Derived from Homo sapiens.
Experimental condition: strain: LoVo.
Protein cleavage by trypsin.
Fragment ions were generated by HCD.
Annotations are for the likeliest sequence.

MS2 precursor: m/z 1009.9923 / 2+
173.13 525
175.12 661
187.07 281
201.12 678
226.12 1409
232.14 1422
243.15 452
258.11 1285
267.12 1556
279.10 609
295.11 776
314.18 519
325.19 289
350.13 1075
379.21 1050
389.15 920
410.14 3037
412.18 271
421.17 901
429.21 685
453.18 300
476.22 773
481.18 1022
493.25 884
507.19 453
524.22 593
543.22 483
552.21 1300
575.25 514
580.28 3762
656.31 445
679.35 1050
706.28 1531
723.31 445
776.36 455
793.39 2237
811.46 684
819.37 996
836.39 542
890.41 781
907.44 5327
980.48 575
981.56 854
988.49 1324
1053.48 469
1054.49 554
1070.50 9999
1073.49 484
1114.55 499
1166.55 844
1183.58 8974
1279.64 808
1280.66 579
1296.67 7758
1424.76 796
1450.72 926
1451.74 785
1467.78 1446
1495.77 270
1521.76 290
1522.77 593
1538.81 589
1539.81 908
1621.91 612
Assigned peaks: 1070.50 = y9; 1183.58 = y10; 1296.67 = y11; 907.44 = y8; 580.28 = y5; 410.14 = b3; 793.39 = y7; 267.12 = a2; 706.28 = b6-NH3; 232.14 = y2; 552.21 = b5; 258.11 = int. DAA; 350.13 = int. YDA; 679.35 = y6; 379.21 = y3; 481.18 = b4; 819.37 = b7-NH3; 1539.81 = y13 iso1; 421.17 = int. YDAA; 493.25 = y4; 1166.55 = y10-NH3; 1279.64 = y11-NH3; 890.41 = y8-NH3; 295.11 = b2; 429.21 = int. DAAK[Carbamyl]; 175.12 = y1; 279.10 = int. YD; 524.22 = a5; 1538.81 = y13; 1054.49 = y9-NH3 iso1; 314.18 = int. AAK[Carbamyl]; 1053.48 = y9-NH3; 243.15 = int. AK[Carbamyl]; 723.31 = b6; 453.18 = a4; 187.07 = int. DA
Sequence: MYDAAK[Carbamyl]LLYNNVSNFGR [very high, 99%]
Modified residues: carbamylation on K6
Calculated mass: 2017.9680 Da
Share of listed intensity explained: 78%
Backbone bonds with an ion: 15 of 16
Species: Homo sapiens
Precursor neutral mass: 2017.970 Da
Residues whose order the peaks leave open: M1-Y2